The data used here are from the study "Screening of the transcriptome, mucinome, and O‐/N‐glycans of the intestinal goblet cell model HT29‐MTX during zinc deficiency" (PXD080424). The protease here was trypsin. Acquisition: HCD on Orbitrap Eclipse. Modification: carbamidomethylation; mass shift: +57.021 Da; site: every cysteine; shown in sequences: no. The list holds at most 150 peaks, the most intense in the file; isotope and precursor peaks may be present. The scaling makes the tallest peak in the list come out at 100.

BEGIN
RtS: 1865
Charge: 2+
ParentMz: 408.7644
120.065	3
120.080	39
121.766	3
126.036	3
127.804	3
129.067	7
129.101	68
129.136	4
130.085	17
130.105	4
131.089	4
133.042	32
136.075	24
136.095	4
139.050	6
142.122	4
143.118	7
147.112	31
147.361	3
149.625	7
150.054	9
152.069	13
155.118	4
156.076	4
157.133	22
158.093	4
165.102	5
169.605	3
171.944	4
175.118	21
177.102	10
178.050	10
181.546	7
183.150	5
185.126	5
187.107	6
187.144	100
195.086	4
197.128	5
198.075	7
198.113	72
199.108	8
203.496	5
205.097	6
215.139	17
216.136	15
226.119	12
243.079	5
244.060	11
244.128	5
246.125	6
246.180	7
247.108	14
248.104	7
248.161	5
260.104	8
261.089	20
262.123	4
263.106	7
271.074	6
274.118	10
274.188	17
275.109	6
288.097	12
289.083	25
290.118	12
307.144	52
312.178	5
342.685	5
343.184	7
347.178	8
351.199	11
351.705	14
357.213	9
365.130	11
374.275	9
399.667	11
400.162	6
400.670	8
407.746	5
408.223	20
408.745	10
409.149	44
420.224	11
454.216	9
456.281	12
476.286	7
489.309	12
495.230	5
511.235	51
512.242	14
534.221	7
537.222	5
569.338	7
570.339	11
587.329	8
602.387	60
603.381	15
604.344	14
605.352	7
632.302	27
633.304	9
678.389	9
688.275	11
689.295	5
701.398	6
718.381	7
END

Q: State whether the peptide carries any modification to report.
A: No, there is none to report.

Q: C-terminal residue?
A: Lysine [K].

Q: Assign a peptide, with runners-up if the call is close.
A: TILDKVK (confidence 0.95)

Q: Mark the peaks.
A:
147.11 → y1 +K
246.18 → y2 +V
374.28 → y3 +K
489.31 → y4 +D
602.39 → y5 +L
215.14 → b2 +TI
129.10 → y1-H2O
130.09 → y1-NH3
197.13 → b2-H2O
187.14 → a2
357.21 → int. LDK
456.28 → int. LDKV
130.11 → y1-H2O+i
131.09 → y1-NH3+i